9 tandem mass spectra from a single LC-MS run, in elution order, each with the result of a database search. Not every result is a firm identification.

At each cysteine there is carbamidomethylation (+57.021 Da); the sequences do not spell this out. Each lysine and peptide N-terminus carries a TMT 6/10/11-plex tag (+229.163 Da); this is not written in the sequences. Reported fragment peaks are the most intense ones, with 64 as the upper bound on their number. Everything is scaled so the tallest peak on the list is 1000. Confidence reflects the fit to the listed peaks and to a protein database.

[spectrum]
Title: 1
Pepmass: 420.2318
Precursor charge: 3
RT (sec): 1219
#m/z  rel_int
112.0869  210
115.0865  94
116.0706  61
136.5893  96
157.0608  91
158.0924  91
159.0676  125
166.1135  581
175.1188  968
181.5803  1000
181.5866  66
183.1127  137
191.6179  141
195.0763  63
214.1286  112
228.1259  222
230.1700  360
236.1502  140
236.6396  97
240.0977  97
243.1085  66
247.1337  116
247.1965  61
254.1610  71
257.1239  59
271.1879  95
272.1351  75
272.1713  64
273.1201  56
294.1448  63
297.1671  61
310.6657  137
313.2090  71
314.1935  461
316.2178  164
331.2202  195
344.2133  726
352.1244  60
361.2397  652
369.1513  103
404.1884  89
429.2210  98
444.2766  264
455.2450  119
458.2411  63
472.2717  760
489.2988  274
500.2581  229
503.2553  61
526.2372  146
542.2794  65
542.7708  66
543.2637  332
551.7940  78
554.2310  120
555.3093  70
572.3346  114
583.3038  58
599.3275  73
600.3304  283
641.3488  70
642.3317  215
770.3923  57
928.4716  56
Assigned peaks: 175.1188 [y1]; 331.2202 [y2]; 166.1135 [y2++]; 458.2411 [y7++]; 344.2133 [b1]; 472.2717 [b2]; 600.3304 [b3]; 928.4716 [b6]; 158.0924 [y1-NH3]; 313.2090 [y2-H2O]; 314.1935 [y2-NH3]; 429.2210 [y3-NH3]; 542.2794 [y4-H2O]; 543.2637 [y4-NH3]; 272.1351 [y4-NH3++]; 641.3488 [y5-H2O]; 642.3317 [y5-NH3]; 770.3923 [y6-NH3]; 455.2450 [b2-NH3]; 583.3038 [b3-NH3]; 316.2178 [a1]; 444.2766 [a2]; 572.3346 [a3]; 257.1239 [internal QQ]; 112.0869 [imm(R-NH3)]; 230.1700 [cleaved tag]
Proposed peptide: NQQVNDRR
Match probability: 0.75
Close rivals: nothing close

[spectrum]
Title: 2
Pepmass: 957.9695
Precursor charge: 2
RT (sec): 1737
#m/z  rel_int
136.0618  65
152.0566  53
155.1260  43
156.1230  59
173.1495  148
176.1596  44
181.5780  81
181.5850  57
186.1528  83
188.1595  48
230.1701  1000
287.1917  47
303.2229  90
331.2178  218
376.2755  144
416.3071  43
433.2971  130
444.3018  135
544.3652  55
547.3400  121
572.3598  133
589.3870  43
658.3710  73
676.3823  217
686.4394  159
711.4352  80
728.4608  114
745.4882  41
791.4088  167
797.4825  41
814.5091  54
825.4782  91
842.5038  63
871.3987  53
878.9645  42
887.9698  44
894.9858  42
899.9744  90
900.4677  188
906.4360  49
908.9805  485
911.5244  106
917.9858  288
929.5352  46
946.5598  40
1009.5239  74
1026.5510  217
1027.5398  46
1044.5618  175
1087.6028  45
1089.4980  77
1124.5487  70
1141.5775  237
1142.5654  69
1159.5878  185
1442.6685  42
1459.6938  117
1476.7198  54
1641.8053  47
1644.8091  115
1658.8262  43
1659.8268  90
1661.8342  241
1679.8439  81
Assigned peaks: no assignments
Proposed peptide: unassigned

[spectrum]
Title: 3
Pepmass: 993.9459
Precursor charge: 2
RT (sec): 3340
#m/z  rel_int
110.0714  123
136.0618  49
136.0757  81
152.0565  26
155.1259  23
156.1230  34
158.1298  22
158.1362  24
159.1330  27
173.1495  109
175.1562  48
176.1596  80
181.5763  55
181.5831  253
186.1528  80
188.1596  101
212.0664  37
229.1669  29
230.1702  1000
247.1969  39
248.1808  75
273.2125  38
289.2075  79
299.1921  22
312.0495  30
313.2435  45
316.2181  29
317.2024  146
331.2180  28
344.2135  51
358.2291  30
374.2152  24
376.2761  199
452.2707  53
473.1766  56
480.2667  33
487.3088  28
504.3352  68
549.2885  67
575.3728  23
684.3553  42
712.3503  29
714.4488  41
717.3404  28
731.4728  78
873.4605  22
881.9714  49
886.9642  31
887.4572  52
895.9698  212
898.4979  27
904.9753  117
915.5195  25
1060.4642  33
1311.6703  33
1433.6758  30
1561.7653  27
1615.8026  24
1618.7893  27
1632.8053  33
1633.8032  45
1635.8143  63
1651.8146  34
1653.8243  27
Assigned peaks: no assignments
Proposed peptide: unassigned

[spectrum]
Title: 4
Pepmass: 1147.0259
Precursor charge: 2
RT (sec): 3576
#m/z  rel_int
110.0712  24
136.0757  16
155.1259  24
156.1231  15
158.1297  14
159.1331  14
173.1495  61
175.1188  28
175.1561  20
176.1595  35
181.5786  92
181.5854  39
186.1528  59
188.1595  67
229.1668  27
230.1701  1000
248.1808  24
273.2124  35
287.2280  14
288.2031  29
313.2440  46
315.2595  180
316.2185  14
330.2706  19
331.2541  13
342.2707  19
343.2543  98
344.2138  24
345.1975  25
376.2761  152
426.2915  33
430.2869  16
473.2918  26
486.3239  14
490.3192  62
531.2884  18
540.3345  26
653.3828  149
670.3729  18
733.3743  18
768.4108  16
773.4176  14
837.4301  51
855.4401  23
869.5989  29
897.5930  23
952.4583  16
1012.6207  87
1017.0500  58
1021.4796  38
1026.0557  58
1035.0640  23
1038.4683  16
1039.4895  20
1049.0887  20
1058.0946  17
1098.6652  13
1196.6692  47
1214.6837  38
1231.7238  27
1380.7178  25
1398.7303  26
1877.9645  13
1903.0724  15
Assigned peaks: 376.2761 [y1]; 490.3192 [y2]; 653.3828 [y3]; 768.4108 [y4]; 343.2543 [b1]; 473.2918 [y2-NH3]; 837.4301 [y5-H3PO4]; 952.4583 [y6-H3PO4]; 426.2915 [b2-CH4SO]; 540.3345 [b3-CH4SO]; 897.5930 [b4-CH4SO]; 1012.6207 [b5-CH4SO]; 315.2595 [a1]; 136.0757 [imm(Y)]; 230.1701 [cleaved tag]
Proposed peptide: IM(ox)NKDS(ph)DS(ph)DYNK
Match probability: 0.95
Close rivals: nothing close
Bond coverage: 5 of 11 | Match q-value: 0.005

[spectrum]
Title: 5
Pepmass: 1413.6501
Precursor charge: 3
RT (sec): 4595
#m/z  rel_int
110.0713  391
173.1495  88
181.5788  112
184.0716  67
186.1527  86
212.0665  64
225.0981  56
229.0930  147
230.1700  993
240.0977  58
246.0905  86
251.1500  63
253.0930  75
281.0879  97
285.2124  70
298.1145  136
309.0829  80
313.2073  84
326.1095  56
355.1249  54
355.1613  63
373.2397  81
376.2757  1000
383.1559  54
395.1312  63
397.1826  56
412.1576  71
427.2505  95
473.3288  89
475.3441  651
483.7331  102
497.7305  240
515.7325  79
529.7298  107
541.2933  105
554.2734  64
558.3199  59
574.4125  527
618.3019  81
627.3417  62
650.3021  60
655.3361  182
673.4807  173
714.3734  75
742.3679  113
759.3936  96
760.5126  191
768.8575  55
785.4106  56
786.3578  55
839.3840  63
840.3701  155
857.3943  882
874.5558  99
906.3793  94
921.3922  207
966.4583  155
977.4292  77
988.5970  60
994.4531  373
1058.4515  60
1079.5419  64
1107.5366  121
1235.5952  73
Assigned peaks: no assignments
Proposed peptide: not identified

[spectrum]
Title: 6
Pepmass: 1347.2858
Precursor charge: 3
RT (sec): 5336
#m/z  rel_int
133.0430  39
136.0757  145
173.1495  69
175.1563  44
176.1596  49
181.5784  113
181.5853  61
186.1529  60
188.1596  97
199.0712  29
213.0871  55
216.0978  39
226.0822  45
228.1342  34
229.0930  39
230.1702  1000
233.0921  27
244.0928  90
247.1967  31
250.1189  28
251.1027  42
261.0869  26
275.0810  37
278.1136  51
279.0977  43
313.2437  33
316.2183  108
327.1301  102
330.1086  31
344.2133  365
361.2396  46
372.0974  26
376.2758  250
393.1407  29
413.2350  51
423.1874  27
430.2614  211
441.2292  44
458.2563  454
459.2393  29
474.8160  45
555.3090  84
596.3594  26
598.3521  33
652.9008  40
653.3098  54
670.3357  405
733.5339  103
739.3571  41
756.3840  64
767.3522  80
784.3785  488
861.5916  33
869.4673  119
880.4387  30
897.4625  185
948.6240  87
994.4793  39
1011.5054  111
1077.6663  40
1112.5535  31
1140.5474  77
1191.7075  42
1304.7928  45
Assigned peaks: no assignments
Proposed peptide: unidentified

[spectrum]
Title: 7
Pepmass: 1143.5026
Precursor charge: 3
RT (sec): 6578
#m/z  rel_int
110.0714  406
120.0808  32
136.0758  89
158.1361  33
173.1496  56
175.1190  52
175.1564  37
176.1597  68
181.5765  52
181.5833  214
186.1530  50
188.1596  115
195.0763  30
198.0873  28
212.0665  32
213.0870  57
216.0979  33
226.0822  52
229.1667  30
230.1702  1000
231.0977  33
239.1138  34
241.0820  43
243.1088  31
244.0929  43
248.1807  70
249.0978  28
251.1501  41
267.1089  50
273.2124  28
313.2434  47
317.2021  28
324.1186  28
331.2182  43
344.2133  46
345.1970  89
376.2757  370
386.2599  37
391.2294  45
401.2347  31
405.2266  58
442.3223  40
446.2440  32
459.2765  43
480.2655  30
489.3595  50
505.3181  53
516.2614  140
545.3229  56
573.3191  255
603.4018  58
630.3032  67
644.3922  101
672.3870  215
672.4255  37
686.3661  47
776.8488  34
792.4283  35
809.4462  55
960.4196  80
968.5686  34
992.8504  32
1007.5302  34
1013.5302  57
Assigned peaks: no assignments
Proposed peptide: unknown

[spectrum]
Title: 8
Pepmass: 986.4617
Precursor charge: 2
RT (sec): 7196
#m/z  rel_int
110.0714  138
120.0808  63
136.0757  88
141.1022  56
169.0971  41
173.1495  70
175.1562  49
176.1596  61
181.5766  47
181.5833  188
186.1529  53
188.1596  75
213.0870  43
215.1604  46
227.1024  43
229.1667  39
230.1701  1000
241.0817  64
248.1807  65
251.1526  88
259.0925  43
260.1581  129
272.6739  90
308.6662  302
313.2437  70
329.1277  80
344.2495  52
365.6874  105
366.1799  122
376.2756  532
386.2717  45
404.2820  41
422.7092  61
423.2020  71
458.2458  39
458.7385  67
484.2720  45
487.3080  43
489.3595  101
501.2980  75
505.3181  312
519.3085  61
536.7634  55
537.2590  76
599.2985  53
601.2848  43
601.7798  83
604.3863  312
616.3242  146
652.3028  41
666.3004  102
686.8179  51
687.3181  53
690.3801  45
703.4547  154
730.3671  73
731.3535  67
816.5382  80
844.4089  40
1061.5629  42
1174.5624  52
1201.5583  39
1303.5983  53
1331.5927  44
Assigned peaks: no assignments
Proposed peptide: no peptide assigned

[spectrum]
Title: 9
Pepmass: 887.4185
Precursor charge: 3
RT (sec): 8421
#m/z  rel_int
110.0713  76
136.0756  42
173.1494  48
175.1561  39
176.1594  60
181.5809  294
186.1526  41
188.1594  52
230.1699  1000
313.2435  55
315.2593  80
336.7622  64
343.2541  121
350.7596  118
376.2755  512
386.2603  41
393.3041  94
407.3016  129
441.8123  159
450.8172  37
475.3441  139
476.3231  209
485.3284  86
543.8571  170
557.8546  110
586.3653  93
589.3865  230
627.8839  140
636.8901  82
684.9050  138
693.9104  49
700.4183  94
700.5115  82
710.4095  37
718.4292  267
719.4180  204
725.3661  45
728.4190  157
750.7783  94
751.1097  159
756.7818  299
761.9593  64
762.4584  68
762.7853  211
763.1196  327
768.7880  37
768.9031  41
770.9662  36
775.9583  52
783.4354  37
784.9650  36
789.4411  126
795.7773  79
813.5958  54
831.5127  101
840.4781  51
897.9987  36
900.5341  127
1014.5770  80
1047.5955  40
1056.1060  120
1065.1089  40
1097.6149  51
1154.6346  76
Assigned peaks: no assignments
Proposed peptide: no peptide assigned

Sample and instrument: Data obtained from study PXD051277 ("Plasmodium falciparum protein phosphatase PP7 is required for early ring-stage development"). The biological source of the sample is Plasmodium falciparum 3D7. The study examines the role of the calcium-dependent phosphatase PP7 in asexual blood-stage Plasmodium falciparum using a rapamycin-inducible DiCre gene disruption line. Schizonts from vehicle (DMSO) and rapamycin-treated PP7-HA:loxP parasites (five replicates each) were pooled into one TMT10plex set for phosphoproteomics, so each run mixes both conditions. Recorded for this sample: strain: 3D7 DiCre PP7-HA:loxP; material: schizonts (saponin-lysed parasite pellet); medium: RPMI 1640 with Albumax II in human erythrocytes; extract: SMOAC phosphopeptide enrichment, basic reversed-phase fractionation; tmt channels: vehicle (DMSO) vs rapamycin-induced PP7 disruption, 5 each; fraction: fraction 4. The protease used was trypsin. Data were collected with HCD fragmentation on Orbitrap Eclipse.